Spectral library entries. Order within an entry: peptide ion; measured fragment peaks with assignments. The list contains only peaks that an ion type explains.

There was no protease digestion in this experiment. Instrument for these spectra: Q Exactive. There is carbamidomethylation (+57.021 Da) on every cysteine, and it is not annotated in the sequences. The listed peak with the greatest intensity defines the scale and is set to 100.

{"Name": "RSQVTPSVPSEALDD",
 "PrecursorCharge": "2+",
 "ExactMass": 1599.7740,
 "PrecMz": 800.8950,
 "peak_list": [[157.097,1.6,"internal PS-CO"],[157.134,1.1,"internal AL-CO"],[167.082,5.1,"internal PS-H2O"],[185.092,7.2,"internal PS"],[185.128,1.0,"internal AL"],[201.088,1.6,"internal EA"],[201.123,1.2,"internal VT"],[229.118,4.8,"internal LD"],[231.061,1.2,"y2-H2O"],[249.072,7.0,"y2"],[266.150,1.0,"internal PSV-H2O"],[284.160,1.1,"internal PSV"],[286.140,1.3,"internal TPS"],[288.119,4.9,"internal SEA"],[296.124,14.8,"internal PSE-H2O"],[314.135,12.6,"internal PSE"],[362.157,3.7,"y3"],[385.172,24.4,"internal PSEA"],[419.234,1.6,"b8-H2O 2+"],[498.256,9.6,"internal PSEAL"],[544.320,3.6,"a5"],[554.304,1.6,"b5-H2O"],[572.316,18.3,"b5"],[575.798,3.6,"b11-H2O 2+"],[613.283,17.1,"internal PSEALD"],[620.317,1.6,"b12 2+"],[728.307,1.5,"y7-H2O"],[728.407,1.4,"a7"],[738.389,5.6,"b7-H2O"],[746.321,22.6,"y7"],[756.401,10.0,"b7"],[827.474,56.5,"a8"],[837.458,4.5,"b8-H2O"],[855.469,100.0,"b8"],[1029.474,3.6,"y10"],[1039.553,4.9,"b10"],[1140.605,4.7,"a11"],[1168.598,12.8,"b11"],[1211.638,1.5,"a12"],[1239.636,19.1,"b12"]]}
Confidence in the match: confident, 99%

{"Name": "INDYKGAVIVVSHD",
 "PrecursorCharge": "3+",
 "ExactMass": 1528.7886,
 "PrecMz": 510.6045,
 "peak_list": [[185.165,16.9,"internal VI-CO"],[197.103,8.4,"internal SH-CO"],[211.108,5.6,"b2-NH3"],[213.160,5.9,"internal VI"],[225.098,43.0,"internal SH"],[228.134,18.5,"b2"],[230.077,15.6,"internal ND"],[253.093,14.6,"y2-H2O"],[271.104,96.3,"y2"],[292.165,12.4,"internal YK"],[306.157,7.0,"internal VSH-H2O"],[324.167,10.5,"internal VSH"],[340.125,13.3,"y3-H2O"],[341.219,8.7,"internal GAVI"],[343.162,13.9,"b3"],[356.230,13.8,"internal KGAV"],[358.136,100.0,"y3"],[393.141,17.0,"internal NDY"],[423.235,6.3,"internal VVSH"],[439.194,6.0,"y4-H2O"],[457.205,68.5,"y4"],[512.794,13.5,"y10 2+"],[538.263,7.5,"y5-H2O"],[556.273,68.5,"y5"],[606.327,5.5,"a5"],[634.320,12.6,"b5"],[669.357,30.2,"y6"],[691.341,5.6,"b6"],[708.861,11.6,"y13 2+"],[745.351,8.0,"b7-NH3"],[762.379,24.3,"b7"],[768.423,8.7,"y7"],[833.454,7.2,"a8"],[844.421,10.0,"b8-NH3"],[861.448,37.5,"b8"],[896.484,39.2,"y9"],[974.538,7.7,"b9"],[1024.580,9.1,"y10"]]}
Confidence in the match: confident, 99%

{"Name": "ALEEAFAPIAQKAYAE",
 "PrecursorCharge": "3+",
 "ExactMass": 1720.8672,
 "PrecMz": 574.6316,
 "peak_list": [[148.061,45.5,"y1"],[157.134,100.0,"a2"],[185.129,50.4,"b2"],[219.098,38.9,"y2"],[282.182,12.6,"internal API"],[290.150,13.5,"internal AFA"],[312.119,26.0,"internal EEA-H2O"],[314.171,25.2,"b3"],[328.198,9.6,"internal AQK"],[330.129,42.4,"internal EEA"],[399.235,40.3,"internal AQKA"],[410.240,12.2,"internal PIAQ"],[434.241,11.1,"internal KAYA"],[495.767,26.8,"y9 2+"],[514.251,29.7,"b5"],[538.336,14.9,"internal PIAQK"],[581.294,50.9,"y5"],[609.374,23.0,"internal PIAQKA"],[643.310,8.4,"b6-H2O"],[661.322,20.4,"b6"],[709.352,31.3,"y6"],[732.352,31.4,"b7"],[780.388,82.8,"y7"],[893.476,13.4,"y8"],[990.524,39.8,"y9"]]}
Confidence in the match: confident, 99%

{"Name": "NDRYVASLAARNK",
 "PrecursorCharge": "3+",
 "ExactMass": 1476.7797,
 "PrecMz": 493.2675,
 "peak_list": [[280.170,9.9,"y5 2+"],[336.712,11.9,"y6 2+"],[380.227,5.2,"y7 2+"],[386.178,17.4,"b3"],[488.294,38.8,"y4"],[521.247,6.7,"a4"],[532.213,4.6,"b4-NH3"],[542.305,14.1,"y5-NH3"],[549.242,27.1,"b4"],[559.332,100.0,"y5"],[620.317,16.2,"a5"],[648.310,30.4,"b5"],[672.415,24.7,"y6"],[691.352,12.3,"a6"],[719.347,30.9,"b6"],[742.423,4.6,"y7-NH3"],[759.448,33.7,"y7"],[778.385,11.6,"a7"],[788.369,35.6,"b7-H2O"],[806.379,53.0,"b7"],[830.484,18.0,"y8"],[891.466,5.8,"a8"],[919.464,6.5,"b8"]]}
Confidence in the match: confident, 99%

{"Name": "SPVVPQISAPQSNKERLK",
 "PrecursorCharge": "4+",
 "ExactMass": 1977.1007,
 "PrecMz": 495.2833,
 "peak_list": [[157.097,10.7,"a2"],[159.077,4.8,"internal SA"],[169.134,31.9,"internal PV-CO"],[185.093,8.2,"b2"],[197.129,22.9,"internal PV"],[200.140,15.1,"y3-NH3 2+"],[226.119,36.7,"internal PQ"],[266.150,9.2,"b3-H2O"],[284.161,45.3,"b3"],[296.197,3.1,"internal PVV"],[313.151,13.4,"internal PQS"],[355.234,13.0,"a4"],[367.212,8.5,"y9 3+"],[383.229,61.5,"b4"],[480.283,3.5,"b5"],[492.784,5.0,"y8-H2O 2+"],[501.787,3.5,"y8 2+"],[527.328,3.1,"y4-H2O"],[541.312,10.9,"y9-H2O 2+"],[545.340,7.8,"y4"],[550.316,100.0,"y9 2+"],[585.836,17.2,"y10 2+"],[608.343,28.0,"b6"],[620.845,3.2,"y11-NH3 2+"],[629.349,64.7,"y11 2+"],[673.438,4.7,"y5"],[685.892,13.5,"y12 2+"],[741.414,3.6,"y13-NH3 2+"],[787.481,11.5,"y6"],[874.513,28.6,"y7"],[1002.570,11.0,"y8"],[1099.628,15.3,"y9"]]}
Confidence in the match: confident, 99%